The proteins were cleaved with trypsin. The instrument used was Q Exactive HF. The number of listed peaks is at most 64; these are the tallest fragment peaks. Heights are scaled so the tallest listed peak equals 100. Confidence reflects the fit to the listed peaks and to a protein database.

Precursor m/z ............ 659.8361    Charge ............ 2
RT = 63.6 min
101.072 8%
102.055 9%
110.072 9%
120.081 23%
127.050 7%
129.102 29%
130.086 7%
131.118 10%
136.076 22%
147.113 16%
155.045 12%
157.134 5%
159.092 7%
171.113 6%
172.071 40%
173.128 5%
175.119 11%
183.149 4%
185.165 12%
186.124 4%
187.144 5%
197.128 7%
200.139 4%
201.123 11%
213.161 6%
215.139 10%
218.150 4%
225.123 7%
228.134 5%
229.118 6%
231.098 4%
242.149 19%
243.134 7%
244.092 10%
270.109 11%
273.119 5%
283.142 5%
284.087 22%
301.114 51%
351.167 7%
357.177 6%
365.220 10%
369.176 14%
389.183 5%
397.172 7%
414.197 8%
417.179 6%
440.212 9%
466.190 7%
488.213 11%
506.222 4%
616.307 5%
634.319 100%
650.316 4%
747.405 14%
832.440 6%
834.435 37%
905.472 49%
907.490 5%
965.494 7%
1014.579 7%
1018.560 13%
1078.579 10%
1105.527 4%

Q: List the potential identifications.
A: GNELASLPGDFAK
Est. probability: 99%
Close rivals: none

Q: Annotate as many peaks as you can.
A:
634.319  y6
301.114  b3
905.472  y9
172.071  b2
834.435  y8
129.102  y1-H2O
120.081  immonium F
284.087  b3-NH3
147.113  y1
747.405  y7
1018.560  y10
155.045  b2-NH3
270.109  internal PGD
201.123  y2-NH3
488.213  internal PGDFA
215.139  internal EL-CO
365.220  y3
244.092  internal NE
102.055  immonium E
414.197  b4
225.123  internal EL-H2O
397.172  b4-NH3
130.086  y1-NH3
243.134  internal EL
417.179  internal PGDF
357.177  internal NEL
616.307  y6-H2O
273.119  a3
218.150  y2
200.139  y2-H2O